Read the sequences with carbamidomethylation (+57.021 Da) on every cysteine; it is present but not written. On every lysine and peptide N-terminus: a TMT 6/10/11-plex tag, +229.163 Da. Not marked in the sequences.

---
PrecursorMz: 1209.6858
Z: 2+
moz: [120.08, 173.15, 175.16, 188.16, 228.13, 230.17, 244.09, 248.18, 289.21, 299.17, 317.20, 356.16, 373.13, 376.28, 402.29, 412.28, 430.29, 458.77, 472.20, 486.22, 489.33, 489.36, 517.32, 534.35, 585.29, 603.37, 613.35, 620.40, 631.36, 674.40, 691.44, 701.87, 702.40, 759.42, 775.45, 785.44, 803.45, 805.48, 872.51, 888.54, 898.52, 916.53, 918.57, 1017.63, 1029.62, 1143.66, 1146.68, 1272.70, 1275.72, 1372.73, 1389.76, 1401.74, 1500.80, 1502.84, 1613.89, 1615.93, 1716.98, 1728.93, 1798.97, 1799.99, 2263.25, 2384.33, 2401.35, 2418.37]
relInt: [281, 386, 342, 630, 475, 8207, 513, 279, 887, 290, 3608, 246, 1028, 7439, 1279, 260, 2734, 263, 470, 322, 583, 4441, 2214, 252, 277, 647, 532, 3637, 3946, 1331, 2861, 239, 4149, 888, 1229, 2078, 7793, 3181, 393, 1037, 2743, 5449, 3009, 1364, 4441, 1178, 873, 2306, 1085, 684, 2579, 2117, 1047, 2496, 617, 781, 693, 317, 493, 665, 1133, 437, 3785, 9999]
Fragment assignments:
376.28  y1 +K
489.36  y2 +L
620.40  y3 +M
691.44  y4 +A
805.48  y5 +N
918.57  y6 +L
1017.63  y7 +V
1146.68  y8 +E
1275.72  y9 +E
1389.76  y10 +N
1502.84  y11 +I
1615.93  y12 +I
1716.98  y13 +T
317.20  b1 +S
430.29  b2 +L
517.32  b3 +S
631.36  b4 +N
702.40  b5 +A
803.45  b6 +T
916.53  b7 +I
1029.62  b8 +I
1143.66  b9 +N
1272.70  b10 +E
1401.74  b11 +E
1500.80  b12 +V
1613.89  b13 +L
1798.97  b15 +NA
674.40  y4-NH3
1372.73  y10-NH3
412.28  b2-H2O
613.35  b4-H2O
785.44  b6-H2O
898.52  b7-H2O
289.21  a1
402.29  a2
489.33  a3
603.37  a4
775.45  a6
888.54  a7
2418.37  p
228.13  internal-IN
244.09  internal-NE
299.17  internal-LNA
373.13  internal-NEE
472.20  internal-NEEV
486.22  internal-INEE
230.17  whole tag
1799.99  b15 isotope
Putative IDs:
  SLSNATIINEEVLNAMLK	very strong
Mods: only the fixed ones; Elemental formula: C100[13C]8H186N24[15N]2O33S; Calculated mass: 2417.3605 Da; Precursor mass error: -1.4 ppm; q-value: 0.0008; Protein match: Signal recognition particle subunit SRP54 (SRP54, P61011); Residues: 16-33; Order not shown by the fragments: none

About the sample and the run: The sample was taken from Homo sapiens. Conditions of this sample: material: esophageal biopsy; multiplexed: Barrett's esophagus, paired adjacent normal and non-Barrett's control biopsies. For digestion, trypsin was used. Recorded on Q Exactive HF-X. Where isotope peaks gave a fragment's charge, it was converted to its singly charged m/z.